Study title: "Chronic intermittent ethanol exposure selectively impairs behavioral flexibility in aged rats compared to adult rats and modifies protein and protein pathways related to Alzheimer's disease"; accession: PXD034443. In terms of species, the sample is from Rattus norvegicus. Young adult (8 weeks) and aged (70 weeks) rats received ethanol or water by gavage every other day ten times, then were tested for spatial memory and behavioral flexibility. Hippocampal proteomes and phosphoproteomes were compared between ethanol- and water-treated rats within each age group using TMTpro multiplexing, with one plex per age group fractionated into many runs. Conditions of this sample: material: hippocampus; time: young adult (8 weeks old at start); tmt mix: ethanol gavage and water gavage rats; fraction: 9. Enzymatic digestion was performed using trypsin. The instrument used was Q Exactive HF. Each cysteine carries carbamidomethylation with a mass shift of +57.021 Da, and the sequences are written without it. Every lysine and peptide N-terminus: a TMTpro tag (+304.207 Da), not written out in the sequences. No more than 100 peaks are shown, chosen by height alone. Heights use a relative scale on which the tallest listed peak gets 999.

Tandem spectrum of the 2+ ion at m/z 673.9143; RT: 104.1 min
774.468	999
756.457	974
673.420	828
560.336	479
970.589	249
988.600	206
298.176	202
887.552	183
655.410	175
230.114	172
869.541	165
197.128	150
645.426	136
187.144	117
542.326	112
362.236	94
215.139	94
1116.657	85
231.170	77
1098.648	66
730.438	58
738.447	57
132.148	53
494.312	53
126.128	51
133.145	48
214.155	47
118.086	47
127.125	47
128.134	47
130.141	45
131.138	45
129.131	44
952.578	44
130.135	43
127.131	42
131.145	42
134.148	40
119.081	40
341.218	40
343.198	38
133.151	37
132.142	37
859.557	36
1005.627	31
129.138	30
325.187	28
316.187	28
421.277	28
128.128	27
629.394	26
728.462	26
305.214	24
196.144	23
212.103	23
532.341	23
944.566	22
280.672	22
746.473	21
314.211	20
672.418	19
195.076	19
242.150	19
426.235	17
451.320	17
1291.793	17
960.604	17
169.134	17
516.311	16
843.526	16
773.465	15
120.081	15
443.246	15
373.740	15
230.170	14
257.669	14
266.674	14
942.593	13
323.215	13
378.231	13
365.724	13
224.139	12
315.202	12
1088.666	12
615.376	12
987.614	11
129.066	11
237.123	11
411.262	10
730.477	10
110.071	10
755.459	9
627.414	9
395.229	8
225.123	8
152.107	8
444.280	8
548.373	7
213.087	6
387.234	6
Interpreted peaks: 118.086 = y1 +V, 231.170 = y2 +I, 362.236 = b1 +G, 560.336 = b3 +PT, 774.468 = b5 +IT, 887.552 = b6 +L, 988.600 = b7 +T, 1116.657 = b8 +Q, 341.218 = y3-H2O, 443.246 = y4-NH3, 542.326 = b3-H2O, 655.410 = b4-H2O, 756.457 = b5-H2O, 869.541 = b6-H2O, 970.589 = b7-H2O, 1098.648 = b8-H2O, 532.341 = a3, 746.473 = a5, 859.557 = a6, 960.604 = a7, 1088.666 = a8, 187.144 = TI-CO internal, 197.128 = TI-H2O internal, 212.103 = TQ-H2O internal, 214.155 = QI-CO internal, 215.139 = TI internal, 230.114 = TQ internal, 242.150 = QI internal, 298.176 = TIT-H2O internal, 316.187 = TIT internal, 325.187 = LTQ-H2O internal, 343.198 = LTQ internal, 305.214 = cleaved tag, 126.128 = tag reporter, 127.125 = tag reporter, 127.131 = tag reporter, 128.128 = tag reporter, 128.134 = tag reporter, 129.131 = tag reporter, 129.138 = tag reporter, 130.135 = tag reporter, 130.141 = tag reporter, 131.138 = tag reporter, 131.145 = tag reporter, 132.142 = tag reporter, 132.148 = tag reporter, 133.145 = tag reporter, 133.151 = tag reporter, 134.148 = tag reporter
Putative peptide: GPTITLTQIV
Match confidence: firm
Other contenders: none
PTMs: only the fixed ones
Molecular formula: C55[13C]7H108N12[15N]2O18
Matched intensity: 75%
Cleavages seen: 7 of 9
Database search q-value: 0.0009
Species: Rattus norvegicus
Precursor neutral mass: 1345.814 Da
Residues the ladder does not order: P2-T3, I4-T5